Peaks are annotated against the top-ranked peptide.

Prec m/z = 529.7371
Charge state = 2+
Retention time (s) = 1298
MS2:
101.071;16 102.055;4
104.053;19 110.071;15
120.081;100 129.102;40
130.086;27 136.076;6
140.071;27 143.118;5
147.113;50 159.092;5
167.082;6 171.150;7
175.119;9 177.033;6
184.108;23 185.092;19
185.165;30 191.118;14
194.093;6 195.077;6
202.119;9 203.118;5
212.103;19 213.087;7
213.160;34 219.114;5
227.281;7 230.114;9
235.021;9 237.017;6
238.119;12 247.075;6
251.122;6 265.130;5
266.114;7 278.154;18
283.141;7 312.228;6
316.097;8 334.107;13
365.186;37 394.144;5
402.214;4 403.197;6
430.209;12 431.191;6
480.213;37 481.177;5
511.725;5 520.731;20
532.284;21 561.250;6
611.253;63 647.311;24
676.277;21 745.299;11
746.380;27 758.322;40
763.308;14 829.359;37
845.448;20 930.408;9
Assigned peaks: 120.081 is imm(F); 611.253 is y5; 147.113 is y1; 129.102 is y1-H2O; 758.322 is y6; 365.186 is y3; 829.359 is y7; 480.213 is y4; 130.086 is y1-NH3; 676.277 is b6-H2O; 520.731 is precursor-H2O(2+); 104.053 is imm(M); 212.103 is b2-H2O; 278.154 is y2; 101.071 is a1; 763.308 is b7-H2O; 191.118 is internal-AF-CO; 334.107 is internal-MDS; 430.209 is b4-H2O; 202.119 is a2; 230.114 is b2; 930.408 is y8; 316.097 is internal-MDS-H2O; 283.141 is b3-H2O; 213.087 is b2-NH3; 247.075 is internal-MD; 431.191 is b4-NH3; 561.250 is b5-H2O; 219.114 is internal-AF; 394.144 is internal-FMD; 481.177 is internal-FMDS
Best candidate: QTAFMDSMK, probability 0.99
Intensity explained: 64%; Backbone bonds with an ion: 8 of 8; Observed mass: 1057.460 Da; Stretches of unproven order: none

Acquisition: The digest was prepared with trypsin. Fragmentation mode: HCD.